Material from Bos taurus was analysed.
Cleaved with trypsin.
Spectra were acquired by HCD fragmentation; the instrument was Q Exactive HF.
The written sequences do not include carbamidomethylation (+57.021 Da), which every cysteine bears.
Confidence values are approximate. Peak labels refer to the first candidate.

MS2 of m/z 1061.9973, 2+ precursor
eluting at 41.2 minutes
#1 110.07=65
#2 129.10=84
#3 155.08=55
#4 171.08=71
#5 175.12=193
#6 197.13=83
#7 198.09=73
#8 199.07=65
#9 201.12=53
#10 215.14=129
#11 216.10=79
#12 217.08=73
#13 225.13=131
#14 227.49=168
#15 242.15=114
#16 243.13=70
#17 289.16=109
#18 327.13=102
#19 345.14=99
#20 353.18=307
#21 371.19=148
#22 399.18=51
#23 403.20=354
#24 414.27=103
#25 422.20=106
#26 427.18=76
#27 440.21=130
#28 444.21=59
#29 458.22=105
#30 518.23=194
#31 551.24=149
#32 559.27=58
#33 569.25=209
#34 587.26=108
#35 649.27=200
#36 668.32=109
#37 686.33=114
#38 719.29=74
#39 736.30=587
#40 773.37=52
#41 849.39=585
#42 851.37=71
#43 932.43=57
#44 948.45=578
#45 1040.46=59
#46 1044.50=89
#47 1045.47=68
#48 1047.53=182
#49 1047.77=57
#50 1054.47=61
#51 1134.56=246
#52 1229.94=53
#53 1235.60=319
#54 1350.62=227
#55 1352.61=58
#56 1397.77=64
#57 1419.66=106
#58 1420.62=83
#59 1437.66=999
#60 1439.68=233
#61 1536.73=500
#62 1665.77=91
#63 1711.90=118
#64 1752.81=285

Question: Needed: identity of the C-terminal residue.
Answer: That is arginine (R).

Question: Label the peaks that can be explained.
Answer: 1437.66 y13 | 736.30 y6 | 849.39 y7 | 948.45 y8 | 1536.73 y14 | 403.20 y3 | 1235.60 y11 | 353.18 b3-H2O | 1752.81 y16 | 1134.56 y10 | 1350.62 y12 | 569.25 b5-H2O | 649.27 y5 | 518.23 y4 | 175.12 y1 | 1047.53 y9 | 371.19 b3 | 225.13 b2-H2O | 440.21 b4-H2O | 215.14 a2 | 242.15 int LQ | 686.33 b6 | 289.16 y2 | 668.32 b6-H2O | 587.26 b5 | 1419.66 y13-H2O | 458.22 b4 | 1665.77 y15 | 1420.62 y13-NH3 | 216.10 int QS | 719.29 y6-NH3 | 198.09 int QS-H2O | 217.08 int SE | 243.13 b2 | 199.07 int SE-H2O | 444.21 int QSEV | 559.27 y10-NH3^2+ | 932.43 y17-NH3^2+ | 201.12 int LS | 773.37 b7

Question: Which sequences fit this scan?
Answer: ELQSEVSDTSVVLSMDNNR
Match confidence: confident

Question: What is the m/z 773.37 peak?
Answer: The ion at m/z 773.37 is b7, corresponding to the first 7 residues (ELQSEVS), charge 1+.

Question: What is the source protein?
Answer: Keratin, type II cytoskeletal 7 (KRT7, Q29S21), residues 236 to 254.

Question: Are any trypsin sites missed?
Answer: No missed sites.

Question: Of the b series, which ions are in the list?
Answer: b2, b3, b4, b5, b6 and b7.